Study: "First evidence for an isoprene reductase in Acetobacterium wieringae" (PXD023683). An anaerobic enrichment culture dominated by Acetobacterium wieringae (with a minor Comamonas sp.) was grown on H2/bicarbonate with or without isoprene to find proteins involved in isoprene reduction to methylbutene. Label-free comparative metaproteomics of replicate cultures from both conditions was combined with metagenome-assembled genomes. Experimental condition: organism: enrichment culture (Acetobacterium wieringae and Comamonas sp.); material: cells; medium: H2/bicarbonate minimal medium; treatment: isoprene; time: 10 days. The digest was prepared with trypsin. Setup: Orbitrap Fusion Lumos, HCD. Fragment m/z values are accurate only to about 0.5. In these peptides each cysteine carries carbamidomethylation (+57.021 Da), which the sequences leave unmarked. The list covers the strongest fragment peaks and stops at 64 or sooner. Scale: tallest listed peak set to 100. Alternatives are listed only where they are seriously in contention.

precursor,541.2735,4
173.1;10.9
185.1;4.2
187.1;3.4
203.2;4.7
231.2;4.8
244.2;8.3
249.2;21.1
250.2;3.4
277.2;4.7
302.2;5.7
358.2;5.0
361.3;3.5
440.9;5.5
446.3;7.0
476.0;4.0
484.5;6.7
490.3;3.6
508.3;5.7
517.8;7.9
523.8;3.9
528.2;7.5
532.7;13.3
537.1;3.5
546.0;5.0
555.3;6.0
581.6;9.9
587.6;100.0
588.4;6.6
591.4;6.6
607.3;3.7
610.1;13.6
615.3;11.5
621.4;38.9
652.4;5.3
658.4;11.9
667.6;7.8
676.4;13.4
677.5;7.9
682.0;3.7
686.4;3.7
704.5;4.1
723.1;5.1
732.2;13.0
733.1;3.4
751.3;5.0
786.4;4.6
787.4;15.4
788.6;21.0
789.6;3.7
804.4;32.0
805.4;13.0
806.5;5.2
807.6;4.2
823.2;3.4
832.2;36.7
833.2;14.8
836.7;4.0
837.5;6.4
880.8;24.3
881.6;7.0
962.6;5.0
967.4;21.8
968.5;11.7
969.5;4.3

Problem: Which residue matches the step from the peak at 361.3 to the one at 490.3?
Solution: Delta = 129.0; match: glutamate (E) (residue mass 129.0).

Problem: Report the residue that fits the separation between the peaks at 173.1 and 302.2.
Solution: The distance between the peaks is 129.1, which fits the residue mass of glutamate (E), 129.0.

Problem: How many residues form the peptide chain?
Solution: Its length is 19 residues.

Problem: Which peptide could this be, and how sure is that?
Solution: DGETPSLEDKKEEITETLK (very strong, 99%)

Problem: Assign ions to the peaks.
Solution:
361.3	y3
490.3	y4
591.4	y5
704.5	y6
962.6	y8
546.0	y9++
610.1	y10++
732.2	y12++
788.6	y13++
832.2	y14++
880.8	y15++
587.6	y15+++
621.4	y16+++
173.1	b2
302.2	b3
786.4	b14++
686.4	y6-H2O

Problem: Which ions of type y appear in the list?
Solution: y3, y4, y5, y6, y8, y9, y10, y12, y13, y14, y15 and y16.